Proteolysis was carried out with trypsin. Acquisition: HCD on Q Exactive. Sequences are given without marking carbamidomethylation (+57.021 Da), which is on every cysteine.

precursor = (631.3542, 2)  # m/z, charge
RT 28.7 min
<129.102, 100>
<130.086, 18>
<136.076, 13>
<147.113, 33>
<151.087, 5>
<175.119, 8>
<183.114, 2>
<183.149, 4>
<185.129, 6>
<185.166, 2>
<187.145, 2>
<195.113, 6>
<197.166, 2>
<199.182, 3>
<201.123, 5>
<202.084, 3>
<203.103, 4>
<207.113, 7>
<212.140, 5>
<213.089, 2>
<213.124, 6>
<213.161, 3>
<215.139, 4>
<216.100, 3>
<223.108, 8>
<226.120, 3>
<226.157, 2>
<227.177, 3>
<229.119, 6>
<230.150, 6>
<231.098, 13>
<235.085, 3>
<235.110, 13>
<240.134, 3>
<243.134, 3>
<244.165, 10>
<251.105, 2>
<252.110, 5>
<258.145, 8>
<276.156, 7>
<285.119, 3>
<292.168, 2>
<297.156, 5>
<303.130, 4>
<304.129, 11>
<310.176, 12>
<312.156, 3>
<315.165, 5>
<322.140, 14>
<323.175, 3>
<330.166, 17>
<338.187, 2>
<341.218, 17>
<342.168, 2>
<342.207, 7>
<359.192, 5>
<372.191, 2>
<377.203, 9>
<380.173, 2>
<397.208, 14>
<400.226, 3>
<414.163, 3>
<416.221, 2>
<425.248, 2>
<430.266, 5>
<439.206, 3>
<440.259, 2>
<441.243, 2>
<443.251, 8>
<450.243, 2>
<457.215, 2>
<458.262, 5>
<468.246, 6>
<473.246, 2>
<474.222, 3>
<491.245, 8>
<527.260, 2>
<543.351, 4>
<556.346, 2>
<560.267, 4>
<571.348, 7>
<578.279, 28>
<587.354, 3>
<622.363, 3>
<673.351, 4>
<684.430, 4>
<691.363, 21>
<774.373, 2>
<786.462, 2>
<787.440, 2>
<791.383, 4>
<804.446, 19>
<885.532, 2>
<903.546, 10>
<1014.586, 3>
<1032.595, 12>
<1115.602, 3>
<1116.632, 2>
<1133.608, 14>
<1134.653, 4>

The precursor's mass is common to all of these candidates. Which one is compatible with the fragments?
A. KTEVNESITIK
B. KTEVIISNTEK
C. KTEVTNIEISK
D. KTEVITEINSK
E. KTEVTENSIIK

Select B (KTEVIISNTEK). b and y ions matched: 7 for A, 15 for B, 8 for C, 9 for D and 7 for E.

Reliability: 99%
Labelled peaks:
129.10,y1-H2O
130.09,y1-NH3
147.11,y1
212.14,b2-H2O
213.12,b2-NH3
230.15,b2
258.15,y2-H2O
276.16,y2
285.12,SNT-H2O internal
297.16,ISN-H2O internal
303.13,SNT internal
312.16,TEV-H2O internal
315.17,ISN internal
330.17,TEV internal
342.17,b3-NH3
359.19,b3
377.20,y3
430.27,a4
443.25,b8++
458.26,b4
474.22,y4-NH3
491.25,y4
543.35,a5
560.27,y5-H2O
571.35,b5
578.28,y5
673.35,y6-H2O
684.43,b6
691.36,y6
804.45,y7
1115.60,b10
1133.61,y10